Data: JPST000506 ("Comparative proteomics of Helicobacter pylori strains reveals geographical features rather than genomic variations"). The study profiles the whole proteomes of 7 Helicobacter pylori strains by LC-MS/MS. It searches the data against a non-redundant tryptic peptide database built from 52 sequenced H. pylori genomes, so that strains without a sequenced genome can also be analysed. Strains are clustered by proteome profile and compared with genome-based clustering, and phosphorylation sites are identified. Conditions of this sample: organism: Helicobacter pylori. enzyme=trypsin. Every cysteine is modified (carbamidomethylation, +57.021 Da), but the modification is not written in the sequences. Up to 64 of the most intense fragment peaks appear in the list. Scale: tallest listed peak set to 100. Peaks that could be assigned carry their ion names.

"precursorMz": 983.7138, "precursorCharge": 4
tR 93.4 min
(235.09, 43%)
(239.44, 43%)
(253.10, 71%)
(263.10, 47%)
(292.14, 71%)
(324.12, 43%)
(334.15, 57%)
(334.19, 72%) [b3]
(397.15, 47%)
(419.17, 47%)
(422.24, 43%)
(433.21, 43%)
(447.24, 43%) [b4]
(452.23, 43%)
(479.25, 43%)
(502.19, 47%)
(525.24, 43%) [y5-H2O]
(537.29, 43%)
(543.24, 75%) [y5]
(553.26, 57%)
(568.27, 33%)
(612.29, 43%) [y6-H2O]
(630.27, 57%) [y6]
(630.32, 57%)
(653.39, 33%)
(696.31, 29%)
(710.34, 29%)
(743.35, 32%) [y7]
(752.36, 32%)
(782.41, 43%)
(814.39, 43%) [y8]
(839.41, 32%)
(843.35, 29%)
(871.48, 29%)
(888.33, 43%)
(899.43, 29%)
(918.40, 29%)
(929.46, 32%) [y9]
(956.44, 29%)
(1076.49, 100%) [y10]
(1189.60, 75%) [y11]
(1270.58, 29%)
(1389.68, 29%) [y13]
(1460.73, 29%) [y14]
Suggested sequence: YGLIAYCSSFDQIGPITQNVEDASILFDAISGHDSK
Est. probability: 0.45
Next best: YGLIAYCSSFDQIGPITQNVEDASLLFDAISGHDSK - 0.45
These differ only by I and L, which have the same mass.
Observed mass: 3930.826 Da